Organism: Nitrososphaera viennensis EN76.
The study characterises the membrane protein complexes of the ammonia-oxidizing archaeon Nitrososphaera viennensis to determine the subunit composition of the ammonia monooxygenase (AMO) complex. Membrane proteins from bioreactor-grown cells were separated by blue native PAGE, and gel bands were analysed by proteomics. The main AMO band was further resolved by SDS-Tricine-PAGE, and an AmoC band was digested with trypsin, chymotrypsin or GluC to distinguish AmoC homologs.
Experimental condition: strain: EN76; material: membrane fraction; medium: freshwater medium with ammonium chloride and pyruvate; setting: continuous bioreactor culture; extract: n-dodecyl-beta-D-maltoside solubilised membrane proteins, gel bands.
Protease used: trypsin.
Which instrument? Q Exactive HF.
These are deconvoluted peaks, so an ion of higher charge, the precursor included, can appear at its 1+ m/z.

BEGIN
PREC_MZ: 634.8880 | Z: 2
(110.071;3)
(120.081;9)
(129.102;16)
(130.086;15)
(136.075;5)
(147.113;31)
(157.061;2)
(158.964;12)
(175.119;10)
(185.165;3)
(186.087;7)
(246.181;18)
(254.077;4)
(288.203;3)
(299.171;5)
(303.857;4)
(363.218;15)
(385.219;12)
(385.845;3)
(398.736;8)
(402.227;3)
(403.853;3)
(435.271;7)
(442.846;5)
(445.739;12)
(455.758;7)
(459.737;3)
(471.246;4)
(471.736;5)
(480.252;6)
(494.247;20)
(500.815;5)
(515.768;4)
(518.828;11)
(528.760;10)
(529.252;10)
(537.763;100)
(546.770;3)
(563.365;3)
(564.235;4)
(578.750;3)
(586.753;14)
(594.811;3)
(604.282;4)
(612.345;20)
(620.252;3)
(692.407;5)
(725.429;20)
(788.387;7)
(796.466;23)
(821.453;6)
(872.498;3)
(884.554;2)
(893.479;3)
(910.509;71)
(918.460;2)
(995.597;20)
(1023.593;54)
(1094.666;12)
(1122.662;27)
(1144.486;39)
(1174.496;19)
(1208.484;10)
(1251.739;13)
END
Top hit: RIDQVIANLVK
How sure: almost certain, 99%
PTMs: none
Monoisotopic mass: 1267.7612 Da
Precursor mass error: +0.2 ppm
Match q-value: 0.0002
Protein: histidine kinase (NVIE_001570, A0A060HME2)
Residues whose order the peaks leave open: R1-D3, Q4-V5
Explained peaks: y1-H2O 129.102; y1-NH3 130.086; y1 147.113; int. AN 186.087; y2 246.181; int. IAN 299.171; b6++ 363.218; b3 385.219; b7++ 398.736; b8++ 455.758; b5 612.345; b6 725.429; b7 796.466; y8 884.554; b8-NH3 893.479; b8 910.509; a9 995.597; b9 1023.593; a10 1094.666; b10 1122.662